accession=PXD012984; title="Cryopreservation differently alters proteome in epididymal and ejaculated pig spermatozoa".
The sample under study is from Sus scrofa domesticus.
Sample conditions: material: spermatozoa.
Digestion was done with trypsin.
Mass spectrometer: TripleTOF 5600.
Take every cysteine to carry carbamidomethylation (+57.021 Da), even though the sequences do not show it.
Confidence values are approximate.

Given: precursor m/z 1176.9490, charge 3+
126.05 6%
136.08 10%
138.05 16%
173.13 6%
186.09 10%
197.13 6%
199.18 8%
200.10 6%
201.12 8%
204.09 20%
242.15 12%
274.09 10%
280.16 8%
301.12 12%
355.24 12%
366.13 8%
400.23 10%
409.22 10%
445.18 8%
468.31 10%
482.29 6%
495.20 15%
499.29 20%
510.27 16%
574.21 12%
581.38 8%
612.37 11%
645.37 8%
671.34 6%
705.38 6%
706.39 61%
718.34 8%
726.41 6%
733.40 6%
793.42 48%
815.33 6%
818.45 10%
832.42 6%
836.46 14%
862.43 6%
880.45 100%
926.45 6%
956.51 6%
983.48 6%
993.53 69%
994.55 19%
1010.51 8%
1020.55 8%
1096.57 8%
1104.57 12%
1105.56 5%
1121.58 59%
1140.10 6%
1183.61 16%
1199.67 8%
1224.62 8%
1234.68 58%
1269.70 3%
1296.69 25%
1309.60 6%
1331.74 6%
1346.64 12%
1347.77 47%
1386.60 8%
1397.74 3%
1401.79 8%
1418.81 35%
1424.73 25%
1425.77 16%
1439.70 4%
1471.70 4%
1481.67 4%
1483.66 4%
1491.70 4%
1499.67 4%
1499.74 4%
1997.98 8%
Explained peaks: 409.22 is y3, 510.27 is y4, 706.39 is y6, 793.42 is y7, 880.45 is y8, 993.53 is y9, 1121.58 is y10, 1234.68 is y11, 1347.77 is y12, 1418.81 is y13, 499.29 is b5, 612.37 is b6, 836.46 is b8, 1020.55 is b10, 1183.61 is b11, 1296.69 is b12, 1424.73 is b13, 1997.98 is b19, 862.43 is y8-H2O, 1104.57 is y10-NH3, 1401.79 is y13-NH3, 818.45 is b8-H2O, 186.09 is internal-QG, 197.13 is internal-PV, 200.10 is internal-AQ, 301.12 is internal-QGD, 718.34 is internal-PSYLQE, 136.08 is Y immonium
Best hit: TVAQVISHPSYLQEGSQGDIALLQLSSPVTFSR (0.99)
Mods: none; Chemical formula: C156H250N42O51; Precursor error: -0.2 ppm; Matched intensity: 64%; Bonds covered: 18 of 32; Stretches of unproven order: T1-V5, S7-H8, P9-S10, E14-D19, P28-V29, F31-R33